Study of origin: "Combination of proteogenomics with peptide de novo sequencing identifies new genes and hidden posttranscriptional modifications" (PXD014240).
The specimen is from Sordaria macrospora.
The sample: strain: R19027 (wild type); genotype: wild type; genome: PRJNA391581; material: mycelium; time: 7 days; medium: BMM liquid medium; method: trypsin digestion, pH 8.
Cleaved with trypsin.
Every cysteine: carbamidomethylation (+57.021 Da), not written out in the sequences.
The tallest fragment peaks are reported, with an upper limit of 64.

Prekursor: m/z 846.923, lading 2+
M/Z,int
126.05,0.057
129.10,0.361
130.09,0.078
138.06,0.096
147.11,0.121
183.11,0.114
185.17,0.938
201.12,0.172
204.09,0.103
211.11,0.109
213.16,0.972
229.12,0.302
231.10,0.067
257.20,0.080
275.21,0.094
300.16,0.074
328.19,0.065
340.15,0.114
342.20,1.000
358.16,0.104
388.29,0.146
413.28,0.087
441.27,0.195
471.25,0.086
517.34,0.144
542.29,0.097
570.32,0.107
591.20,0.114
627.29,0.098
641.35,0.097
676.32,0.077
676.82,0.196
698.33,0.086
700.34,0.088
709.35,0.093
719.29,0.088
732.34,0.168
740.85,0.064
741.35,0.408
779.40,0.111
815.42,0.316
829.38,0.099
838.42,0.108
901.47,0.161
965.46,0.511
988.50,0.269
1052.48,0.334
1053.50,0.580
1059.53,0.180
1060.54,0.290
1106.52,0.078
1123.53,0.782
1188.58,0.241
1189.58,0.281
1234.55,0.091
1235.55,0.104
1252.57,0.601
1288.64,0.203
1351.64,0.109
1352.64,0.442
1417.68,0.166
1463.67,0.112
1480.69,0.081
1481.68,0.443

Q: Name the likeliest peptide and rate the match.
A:
1. LVEVEASGEM(+15.99)DELKK [99%]

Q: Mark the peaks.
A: y(1)+ at 147.11 | y(2)+ at 275.21 | y(3)+ at 388.29 | y(4)+ at 517.34 | y(6)+ at 779.40 | y(8)+ at 965.46 | y(9)+ at 1052.48 | y(10)+ at 1123.53 | y(11)+ at 1252.57 | y(12)+ at 1351.64 | y(12)++ at 676.32 | y(13)+ at 1480.69 | y(13)++ at 740.85 | b(2)+ at 213.16 | b(3)+ at 342.20 | b(4)+ at 441.27 | b(5)+ at 570.32 | b(6)+ at 641.35 | y(1)-H2O+ at 129.10 | y(1)-NH3+ at 130.09 | y(2)-H2O+ at 257.20 | y(9)-CH4SO+ at 988.50 | y(10)-CH4SO+ at 1059.53 | y(11)-CH4SO+ at 1188.58 | y(11)-H2O+ at 1234.55 | y(11)-NH3+ at 1235.55 | a(2)+ at 185.17 | a(4)+ at 413.28 | precursor-NH3++ at 838.42 | internal VE-CO at 201.12 | internal VE-H2O at 211.11 | internal VE at 229.12 | internal VEA at 300.16 | internal VEV at 328.19 | internal EVE-H2O at 340.15 | internal EVE at 358.16 | y(11)-CH4SO+ M+1 at 1189.58